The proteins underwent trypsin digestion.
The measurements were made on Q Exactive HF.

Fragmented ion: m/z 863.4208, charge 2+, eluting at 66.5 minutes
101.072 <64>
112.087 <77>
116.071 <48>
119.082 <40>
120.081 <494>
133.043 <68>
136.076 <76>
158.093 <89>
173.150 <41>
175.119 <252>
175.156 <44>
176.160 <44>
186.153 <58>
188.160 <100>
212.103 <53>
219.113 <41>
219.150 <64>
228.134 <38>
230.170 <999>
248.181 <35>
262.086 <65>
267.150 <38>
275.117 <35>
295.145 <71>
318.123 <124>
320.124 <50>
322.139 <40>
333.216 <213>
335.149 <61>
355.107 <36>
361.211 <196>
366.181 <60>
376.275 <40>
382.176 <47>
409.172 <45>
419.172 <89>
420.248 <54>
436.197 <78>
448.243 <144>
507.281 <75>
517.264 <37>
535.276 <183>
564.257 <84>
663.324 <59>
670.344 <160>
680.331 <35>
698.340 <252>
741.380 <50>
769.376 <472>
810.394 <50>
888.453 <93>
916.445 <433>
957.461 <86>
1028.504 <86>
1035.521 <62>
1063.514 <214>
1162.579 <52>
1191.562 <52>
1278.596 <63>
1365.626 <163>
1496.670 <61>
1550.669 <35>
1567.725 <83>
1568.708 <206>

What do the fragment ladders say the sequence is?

A precursor at m/z 863.4208 with charge 2+ means a neutral mass of 1724.827 Da.

Starting from water plus a proton (19.018), the y series reads from the C-terminus:
y1 175.119: +156.101 = R
y2 335.149: +160.030 = C(+57.02)
y3 436.197: +101.048 = T
y4 564.257: +128.060 = Q
y5 663.324: +99.067 = V
y6 810.394: +147.070 = F
y7 957.461: +147.067 = F
y8 1028.504: +71.043 = A
y9 1191.562: +163.058 = Y
y10 1278.596: +87.034 = S
y11 1365.626: +87.030 = S
Step from the final y ion to the whole peptide (MH+): 360.21 = M with the terminal +229.16

The b series goes from the N-terminus, and its starting value is a proton (1.007):
b1 361.211: +360.204 = M with the terminal +229.16
b2 448.243: +87.032 = S
b3 535.276: +87.033 = S
b4 698.340: +163.064 = Y
b5 769.376: +71.036 = A
b6 916.445: +147.069 = F
b7 1063.514: +147.069 = F
b8 1162.579: +99.065 = V

matched_peptide = [TMT6plex]-MSSYAFFVQTC[Carbamidomethyl]R; calculated_mass = 1724.822 Da.

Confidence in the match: confident, 99%
Fragment matches:
| m/z | ion |
|---|---|
| 230.170 | intact tag |
| 120.081 | imm(F) |
| 769.376 | b5 |
| 916.445 | b6 |
| 175.119 | y1 |
| 698.340 | b4 |
| 1063.514 | b7 |
| 333.216 | a1 |
| 361.211 | b1 |
| 535.276 | b3 |
| 1365.626 | y11 |
| 670.344 | a4 |
| 448.243 | b2 |
| 318.123 | y2-NH3 |
| 888.453 | a6 |
| 158.093 | y1-NH3 |
| 419.172 | y3-NH3 |
| 1028.504 | y8 |
| 957.461 | y7 |
| 564.257 | y4 |
| 436.197 | y3 |
| 112.087 | imm(R-NH3) |
| 136.076 | imm(Y) |
| 507.281 | a3 |
| 295.145 | int. FF |
| 133.043 | imm(C(cam)) |
| 262.086 | int. TC[Carbamidomethyl] |
| 101.072 | imm(Q) |
| 1278.596 | y10 |
| 1035.521 | a7 |
| 335.149 | y2 |
| 366.181 | int. AFF |
| 663.324 | y5 |
| 420.248 | a2 |
| 1162.579 | b8 |
| 1191.562 | y9 |
| 741.380 | a5 |
| 810.394 | y6 |
| 382.176 | int. YAF |
| 409.172 | int. SSYA |
| 219.113 | int. AF |
| 322.139 | int. SYA |
| 267.150 | int. FF-CO |
| 228.134 | int. VQ |
| 517.264 | b3-H2O |
| 680.331 | b4-H2O |